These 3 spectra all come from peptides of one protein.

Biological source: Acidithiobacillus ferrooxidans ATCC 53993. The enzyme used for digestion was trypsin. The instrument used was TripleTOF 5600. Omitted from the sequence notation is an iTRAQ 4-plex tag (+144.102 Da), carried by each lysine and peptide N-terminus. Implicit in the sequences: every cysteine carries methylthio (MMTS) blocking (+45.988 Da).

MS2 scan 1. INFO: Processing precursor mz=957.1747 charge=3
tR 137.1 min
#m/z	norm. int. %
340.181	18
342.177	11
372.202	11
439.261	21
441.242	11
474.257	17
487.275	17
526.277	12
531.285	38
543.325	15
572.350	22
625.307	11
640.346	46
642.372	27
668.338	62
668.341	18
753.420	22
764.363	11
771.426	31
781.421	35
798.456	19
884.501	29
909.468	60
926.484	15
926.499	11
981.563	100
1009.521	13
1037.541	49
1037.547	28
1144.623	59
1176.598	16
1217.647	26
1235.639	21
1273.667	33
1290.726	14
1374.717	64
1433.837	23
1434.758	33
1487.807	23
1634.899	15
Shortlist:
1. TVEGHLQQPTFITEYPLEVSPLAR, probability 99%
Annotation:
340.181,int PLE
439.261,y4-NH3
474.257,b3
531.285,b4
543.325,y5
640.346,a5
668.341,b5
753.420,y7-H2O
771.426,y7
781.421,b6
884.501,y8
909.468,b7
981.563,y9
1037.547,b8
1144.623,y10
1217.647,b10-H2O
1235.639,b10
1273.667,y11
1374.717,y12
1487.807,y13

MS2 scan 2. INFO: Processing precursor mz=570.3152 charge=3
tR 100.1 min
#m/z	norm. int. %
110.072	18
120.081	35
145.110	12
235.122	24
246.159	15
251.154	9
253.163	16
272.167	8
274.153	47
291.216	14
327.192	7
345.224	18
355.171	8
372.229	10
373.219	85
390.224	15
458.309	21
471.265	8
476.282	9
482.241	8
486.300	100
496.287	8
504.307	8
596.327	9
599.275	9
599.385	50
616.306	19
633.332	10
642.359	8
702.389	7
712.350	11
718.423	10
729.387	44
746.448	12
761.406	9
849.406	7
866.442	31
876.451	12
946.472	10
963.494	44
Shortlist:
1. EVILFPHLRPEQS, probability 99%
Annotation:
110.072,imm(H)
120.081,imm(F)
145.110,whole tag
246.159,a1
274.153,b1
345.224,a2
373.219,b2
458.309,a3
486.300,b3
496.287,int LRPE
599.275,y5-NH3
599.385,b4
616.306,y5
712.350,y6-NH3
729.387,y6
746.448,b5
849.406,y7-NH3
866.442,y7
946.472,y8-NH3
963.494,y8

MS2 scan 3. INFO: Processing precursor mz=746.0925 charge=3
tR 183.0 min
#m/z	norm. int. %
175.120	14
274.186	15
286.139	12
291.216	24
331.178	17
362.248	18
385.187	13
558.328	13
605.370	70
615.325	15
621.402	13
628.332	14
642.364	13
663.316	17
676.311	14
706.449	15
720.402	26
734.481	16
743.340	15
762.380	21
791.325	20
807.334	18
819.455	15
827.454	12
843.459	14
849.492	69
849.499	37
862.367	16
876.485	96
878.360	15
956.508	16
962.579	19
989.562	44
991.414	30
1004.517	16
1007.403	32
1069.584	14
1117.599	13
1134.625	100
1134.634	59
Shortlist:
1. FKGLDLGDIIGVDGILFR, probability 99%
Annotation:
175.120,y1
286.139,int GLD
605.370,y5
621.402,b3
720.402,y6
734.481,b4
819.455,y7
849.499,b5
876.485,y8
962.579,b6
989.562,y9
1117.599,b8-NH3
1134.634,b8

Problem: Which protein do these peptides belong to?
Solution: Lysine--tRNA ligase (lysS, A0A2W1K6D1).

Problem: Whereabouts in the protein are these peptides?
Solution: FKGLDLGDIIGVDGILFR (103-120), TVEGHLQQPTFITEYPLEVSPLAR (369-392), EVILFPHLRPEQS (484-496).

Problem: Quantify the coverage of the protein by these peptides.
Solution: 55 of 496 residues; coverage 11%.